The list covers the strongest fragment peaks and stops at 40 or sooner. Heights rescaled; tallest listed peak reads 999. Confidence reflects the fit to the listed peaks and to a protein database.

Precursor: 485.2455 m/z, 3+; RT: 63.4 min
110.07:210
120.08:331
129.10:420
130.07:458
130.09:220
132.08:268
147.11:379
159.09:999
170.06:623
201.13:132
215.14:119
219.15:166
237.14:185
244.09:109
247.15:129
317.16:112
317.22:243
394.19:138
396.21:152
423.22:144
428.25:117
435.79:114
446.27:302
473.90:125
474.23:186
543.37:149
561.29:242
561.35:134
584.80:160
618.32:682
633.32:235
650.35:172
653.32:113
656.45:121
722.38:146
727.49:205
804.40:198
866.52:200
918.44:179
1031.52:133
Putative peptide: WVHLNWGDEGLK
Posterior probability: 0.99
Chemical formula: C68H96N18O18; Monoisotopic mass: 1452.7150 Da; Precursor error: -0.2 ppm; Bonds covered: 9 of 11; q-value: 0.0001; Protein: 7SK snRNA methylphosphate capping enzyme (MEPCE, Q7L2J0); Position in protein: 586-597; Taxon: Homo sapiens; Order not fixed by the main ion series: W1-V2, G10-L11
Peak identities: 147.11: y1+ +K; 317.22: y3+ +GL; 446.27: y4+ +E; 561.29: y5+ +D; 618.32: y6+ +G; 804.40: y7+ +W; 918.44: y8+ +N; 1031.52: y9+ +L; 584.80: y10++ +H; 423.22: b3+ +WVH; 650.35: b5+ +LN; 129.10: y1-H2O+; 130.09: y1-NH3+; 428.25: y4-H2O+; 394.19: y7-NH3++; 633.32: b5-NH3+; 317.16: b5-NH3++; 237.14: VH internal; 110.07: imm. H; 159.09: imm. W

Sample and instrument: Sample origin: Homo sapiens. Enzyme used for proteolysis: trypsin. Spectrometer: Orbitrap Fusion Lumos.